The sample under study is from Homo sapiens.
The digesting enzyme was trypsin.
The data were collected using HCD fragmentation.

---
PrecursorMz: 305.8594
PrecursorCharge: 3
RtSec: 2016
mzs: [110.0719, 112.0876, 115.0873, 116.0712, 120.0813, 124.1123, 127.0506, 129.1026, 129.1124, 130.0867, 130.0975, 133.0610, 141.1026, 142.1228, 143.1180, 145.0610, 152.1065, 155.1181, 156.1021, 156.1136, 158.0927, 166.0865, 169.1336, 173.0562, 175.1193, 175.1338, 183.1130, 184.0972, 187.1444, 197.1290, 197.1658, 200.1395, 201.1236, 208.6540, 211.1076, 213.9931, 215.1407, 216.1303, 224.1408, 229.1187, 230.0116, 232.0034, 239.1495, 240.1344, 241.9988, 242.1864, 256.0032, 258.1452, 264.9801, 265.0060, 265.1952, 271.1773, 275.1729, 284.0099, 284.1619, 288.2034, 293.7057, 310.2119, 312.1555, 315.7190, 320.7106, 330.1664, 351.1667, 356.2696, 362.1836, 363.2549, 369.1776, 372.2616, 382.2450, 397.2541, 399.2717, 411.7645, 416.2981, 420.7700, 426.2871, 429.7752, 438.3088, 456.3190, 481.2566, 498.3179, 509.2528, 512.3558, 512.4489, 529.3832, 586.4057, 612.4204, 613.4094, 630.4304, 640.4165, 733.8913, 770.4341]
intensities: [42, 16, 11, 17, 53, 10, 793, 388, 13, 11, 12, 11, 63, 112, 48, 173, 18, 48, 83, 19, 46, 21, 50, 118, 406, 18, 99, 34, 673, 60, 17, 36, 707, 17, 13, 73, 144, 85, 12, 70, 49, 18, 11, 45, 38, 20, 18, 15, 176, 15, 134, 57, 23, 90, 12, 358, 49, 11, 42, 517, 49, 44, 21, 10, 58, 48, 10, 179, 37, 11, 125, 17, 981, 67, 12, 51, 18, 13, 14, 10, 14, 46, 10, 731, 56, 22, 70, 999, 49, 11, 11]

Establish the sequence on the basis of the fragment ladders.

For precursor m/z 305.8594 and charge 3+: neutral mass 914.556 Da.

y ladder from the C-terminus, baseline water + proton = 19.018:
y1 175.1193: +156.1015 = R
y2 288.2034: +113.0841 = L/I
y3 416.2981: +128.0947 = K
y4 529.3832: +113.0851 = L/I
y5 630.4304: +101.0472 = T
Intact peptide (MH+) less the final y ion: 285.13 = a gap consistent with E + R, or V + W

What the steps support is [285.13]TLKLR; they leave the rest open. I and L are not distinguished.

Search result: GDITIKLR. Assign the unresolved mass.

The gap of 285.13 is GDI, calculated 285.132.
The whole peptide comes to 914.555 Da, against 914.556 measured.

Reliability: near certain
Annotated peaks: 175.1193 is y1; 288.2034 is y2; 416.2981 is y3; 208.6540 is y3²⁺; 529.3832 is y4; 265.1952 is y4²⁺; 630.4304 is y5; 315.7190 is y5²⁺; 372.2616 is y6²⁺; 429.7752 is y7²⁺; 173.0562 is b2; 158.0927 is y1-NH3; 271.1773 is y2-NH3; 399.2717 is y3-NH3; 200.1395 is y3-NH3²⁺; 512.3558 is y4-NH3; 612.4204 is y5-H2O; 613.4094 is y5-NH3; 363.2549 is y6-H2O²⁺; 420.7700 is y7-H2O²⁺; 369.1776 is b4-H2O; 145.0610 is a2; 258.1452 is a3; 187.1444 is int(IT-CO); 197.1290 is int(IT-H2O); 201.1236 is int(DI-CO); 215.1407 is int(IT); 229.1187 is int(DI); 242.1864 is int(IK); 312.1555 is int(DIT-H2O); 330.1664 is int(DIT); 456.3190 is int(ITIK); 112.0876 is immonium R-NH3; 129.1124 is immonium R